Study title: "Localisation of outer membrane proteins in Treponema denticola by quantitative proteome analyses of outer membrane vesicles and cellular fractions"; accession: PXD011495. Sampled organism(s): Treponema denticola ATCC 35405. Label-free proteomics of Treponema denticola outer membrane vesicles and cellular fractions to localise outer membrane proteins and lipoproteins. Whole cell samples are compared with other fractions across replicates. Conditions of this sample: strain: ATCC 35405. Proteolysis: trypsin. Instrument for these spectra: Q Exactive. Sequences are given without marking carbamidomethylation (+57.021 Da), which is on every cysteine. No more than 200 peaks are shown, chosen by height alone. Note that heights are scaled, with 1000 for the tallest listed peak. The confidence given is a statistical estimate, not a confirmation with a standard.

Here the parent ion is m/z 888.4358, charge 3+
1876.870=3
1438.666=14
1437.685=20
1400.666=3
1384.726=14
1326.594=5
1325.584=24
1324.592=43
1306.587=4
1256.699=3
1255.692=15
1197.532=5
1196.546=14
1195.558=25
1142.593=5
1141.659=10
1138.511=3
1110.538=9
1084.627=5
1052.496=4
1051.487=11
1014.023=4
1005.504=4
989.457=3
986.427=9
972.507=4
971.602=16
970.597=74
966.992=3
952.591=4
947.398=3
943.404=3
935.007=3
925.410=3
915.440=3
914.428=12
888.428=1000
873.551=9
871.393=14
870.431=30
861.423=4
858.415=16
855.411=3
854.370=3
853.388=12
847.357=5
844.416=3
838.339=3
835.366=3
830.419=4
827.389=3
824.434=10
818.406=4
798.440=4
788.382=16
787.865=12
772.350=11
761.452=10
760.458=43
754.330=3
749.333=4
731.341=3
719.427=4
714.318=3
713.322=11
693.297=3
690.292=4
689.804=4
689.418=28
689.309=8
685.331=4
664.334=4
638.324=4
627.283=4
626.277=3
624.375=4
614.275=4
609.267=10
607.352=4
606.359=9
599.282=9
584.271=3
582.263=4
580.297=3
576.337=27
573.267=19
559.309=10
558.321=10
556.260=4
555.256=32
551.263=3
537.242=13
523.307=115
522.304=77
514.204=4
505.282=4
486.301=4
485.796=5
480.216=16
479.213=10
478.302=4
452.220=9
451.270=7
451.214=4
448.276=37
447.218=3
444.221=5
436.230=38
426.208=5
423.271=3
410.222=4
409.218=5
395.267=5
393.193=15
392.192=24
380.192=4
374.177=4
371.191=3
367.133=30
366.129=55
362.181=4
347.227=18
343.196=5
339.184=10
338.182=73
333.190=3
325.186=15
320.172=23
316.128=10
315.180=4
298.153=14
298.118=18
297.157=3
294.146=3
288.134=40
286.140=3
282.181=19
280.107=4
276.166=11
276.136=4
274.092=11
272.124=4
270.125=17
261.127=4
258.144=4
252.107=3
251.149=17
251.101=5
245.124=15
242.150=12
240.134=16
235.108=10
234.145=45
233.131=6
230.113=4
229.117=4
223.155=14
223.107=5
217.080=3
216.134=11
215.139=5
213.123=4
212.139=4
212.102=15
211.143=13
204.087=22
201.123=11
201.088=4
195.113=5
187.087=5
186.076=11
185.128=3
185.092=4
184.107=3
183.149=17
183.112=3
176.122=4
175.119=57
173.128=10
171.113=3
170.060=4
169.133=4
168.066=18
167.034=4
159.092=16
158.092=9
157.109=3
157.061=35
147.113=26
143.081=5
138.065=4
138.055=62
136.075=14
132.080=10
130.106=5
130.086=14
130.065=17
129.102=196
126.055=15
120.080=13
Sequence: EWKESAGTDM(+15.99)KENGNPLALQTLSK
Confidence: 0.99
Mods: oxidation on M10
Precursor error: -2.0 ppm
Intensity explained: 25%
Bonds covered: 17 of 23
Source protein: Lipoprotein (TDE_0186, Q73RA5)
Position in protein: 142-165
Species: Treponema denticola
Order not fixed by the main ion series: E1-W2, S5-A6, G7-K11
Fragment ions: 147.11 y1, 234.15 y2, 347.23 y3, 448.28 y4, 576.34 y5, 689.42 y6, 760.46 y7, 873.55 y8, 970.60 y9, 485.80 y9 2+, 1084.63 y10, 1141.66 y11, 1255.69 y12, 1384.73 y13, 966.99 y18 2+, 1110.54 y21 2+, 316.13 b2, 444.22 b3, 573.27 b4, 731.34 b6, 847.36 b15 2+, 129.10 y1-H2O, 130.09 y1-NH3, 216.13 y2-H2O, 558.32 y5-H2O, 559.31 y5-NH3, 952.59 y9-H2O, 298.12 b2-H2O, 426.21 b3-H2O, 555.26 b4-H2O, 713.32 b6-H2O, 871.39 b8-H2O, 986.43 b9-H2O, 838.34 b15-H2O 2+, 943.40 b17-H2O 2+, 288.13 a2, 212.10 int AGT-H2O, 230.11 int AGT, 282.18 int PLA, 325.19 int NPL, 343.20 int LQT, 395.27 int PLAL, 624.38 int PLALQT, 159.09 immonium W, 130.11 y1-H2O isotope, 486.30 y9 2+ isotope, 556.26 b4-H2O isotope, 971.60 y9 isotope, 1256.70 y12 isotope